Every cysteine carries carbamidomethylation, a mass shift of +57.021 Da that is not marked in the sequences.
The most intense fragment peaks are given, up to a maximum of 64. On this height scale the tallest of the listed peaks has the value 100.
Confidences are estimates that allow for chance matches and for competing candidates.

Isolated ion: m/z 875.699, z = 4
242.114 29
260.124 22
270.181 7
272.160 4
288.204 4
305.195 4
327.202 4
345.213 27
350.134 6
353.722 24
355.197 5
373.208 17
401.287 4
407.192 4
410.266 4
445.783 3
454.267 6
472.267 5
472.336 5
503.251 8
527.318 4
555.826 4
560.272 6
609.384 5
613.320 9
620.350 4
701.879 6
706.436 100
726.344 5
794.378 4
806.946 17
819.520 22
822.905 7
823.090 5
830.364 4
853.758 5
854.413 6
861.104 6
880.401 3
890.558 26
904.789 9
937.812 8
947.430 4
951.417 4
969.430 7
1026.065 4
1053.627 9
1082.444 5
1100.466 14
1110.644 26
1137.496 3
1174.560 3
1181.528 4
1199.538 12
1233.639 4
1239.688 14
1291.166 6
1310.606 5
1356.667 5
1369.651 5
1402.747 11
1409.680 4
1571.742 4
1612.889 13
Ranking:
  SGRTTGIVM[+15.9949]DSGDGVTHTVPIYEGYALPHAILR - 0.99
PTMs: oxidation on M9
Formula: C153H243N43O49S
Bond coverage: 16 of 32
Neutral mass: 3498.767 Da
Residues whose order the peaks leave open: S1-T5, I7-M9, S11-V15, T16-V19, P20-I21, H29-A30, L32-R33
Fragment assignments:
288.204	y2
401.287	y3
609.384	y5
305.195	y5++
706.436	y6
353.722	y6++
819.520	y7
410.266	y7++
890.558	y8
445.783	y8++
1053.627	y9
527.318	y9++
1110.644	y10
555.826	y10++
1239.688	y11
620.350	y11++
1402.747	y12
701.879	y12++
1612.889	y14
806.946	y14++
1026.065	y18++
1233.639	y23++
1291.166	y24++
861.104	y24+++
503.251	b5
560.272	b6
345.213	y6-NH3++
242.114	int TTG-H2O
260.124	int TTG
270.181	int GIV
272.160	int TGI
350.134	int YEG
373.208	int TTGI

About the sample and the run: Organism: Homo sapiens. Sample conditions: material: lung tissue; clinical group: lung adenocarcinoma tumor; method: nanoLC-MS/MS, Q Exactive Plus, data-dependent, label-free. Peptides were fragmented with HCD.